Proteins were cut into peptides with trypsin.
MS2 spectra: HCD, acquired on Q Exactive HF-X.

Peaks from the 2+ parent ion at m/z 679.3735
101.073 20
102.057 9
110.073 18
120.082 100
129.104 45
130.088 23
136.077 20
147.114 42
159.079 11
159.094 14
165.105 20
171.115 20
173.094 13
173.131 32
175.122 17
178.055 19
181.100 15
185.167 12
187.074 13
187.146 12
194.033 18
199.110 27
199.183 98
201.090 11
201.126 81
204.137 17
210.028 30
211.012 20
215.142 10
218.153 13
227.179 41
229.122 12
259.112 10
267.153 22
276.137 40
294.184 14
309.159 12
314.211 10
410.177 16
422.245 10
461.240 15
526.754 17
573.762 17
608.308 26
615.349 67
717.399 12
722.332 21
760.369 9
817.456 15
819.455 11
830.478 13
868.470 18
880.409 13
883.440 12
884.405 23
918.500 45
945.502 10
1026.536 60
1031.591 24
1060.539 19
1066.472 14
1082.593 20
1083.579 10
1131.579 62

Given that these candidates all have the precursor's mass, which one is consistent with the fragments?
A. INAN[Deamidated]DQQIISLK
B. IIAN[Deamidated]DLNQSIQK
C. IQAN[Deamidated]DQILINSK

Answer: B (IIAN[Deamidated]DLNQSIQK). How many b and y ions does each candidate match? 1 for A, 8 for B and 1 for C.

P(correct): 90%
Peak assignments: y1 = 147.11, y6 = 717.40, y7 = 830.48, y8 = 945.50, y9 = 1060.54, y10 = 1131.58, b2 = 227.18, b10 = 1083.58, y1-H2O = 129.10, y1-NH3 = 130.09, a2 = 199.18, Imm-Q = 101.07